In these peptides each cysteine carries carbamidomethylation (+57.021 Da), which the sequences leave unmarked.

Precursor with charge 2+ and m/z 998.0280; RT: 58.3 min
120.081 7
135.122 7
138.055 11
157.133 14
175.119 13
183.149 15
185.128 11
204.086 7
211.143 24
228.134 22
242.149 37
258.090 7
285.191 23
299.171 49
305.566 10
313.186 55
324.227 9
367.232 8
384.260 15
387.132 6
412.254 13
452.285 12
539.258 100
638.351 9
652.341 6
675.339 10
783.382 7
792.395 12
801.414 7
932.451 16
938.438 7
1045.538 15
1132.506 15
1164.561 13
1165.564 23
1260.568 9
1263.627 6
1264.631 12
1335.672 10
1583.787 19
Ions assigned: 539.258 y4, 652.341 y5 +I, 783.382 y6 +M, 1132.506 y9 +GEY, 1260.568 y10 +Q, 1583.787 y13 +PLI, 792.395 y13(2+), 185.128 b2 +AI, 242.149 b3 +G, 313.186 b4 +A, 412.254 b5 +V, 135.122 y1-H2O, 157.133 a2, 285.191 a4, 384.260 a5, 183.149 int(PL-CO), 211.143 int(PL), 228.134 int(GAV), 258.090 int(PC), 299.171 int(IQG), 324.227 int(PLI), 387.132 int(PCE), 452.285 int(PLIQ), 638.351 int(PLIQGE)
Likeliest peptide: AIGAVPLIQGEYMIPCEK(+6)
Conf.: fairly confident
PTMs: a heavy SILAC label on K18
Calculated monoisotopic mass: 1994.0312 Da
Precursor mass error: +5.1 ppm
Intensity explained: 74%
Backbone bonds with an ion: 9 of 17
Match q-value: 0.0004

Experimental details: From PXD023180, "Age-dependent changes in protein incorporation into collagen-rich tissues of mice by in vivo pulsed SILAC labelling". The sample comes from Mus musculus. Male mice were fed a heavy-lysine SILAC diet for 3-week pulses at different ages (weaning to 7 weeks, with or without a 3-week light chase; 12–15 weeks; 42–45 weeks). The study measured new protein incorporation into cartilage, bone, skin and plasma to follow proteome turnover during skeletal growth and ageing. Conditions of this sample: treatment: pulsed SILAC heavy lysine diet. Proteolysis was carried out with trypsin. Fragmentation | HCD.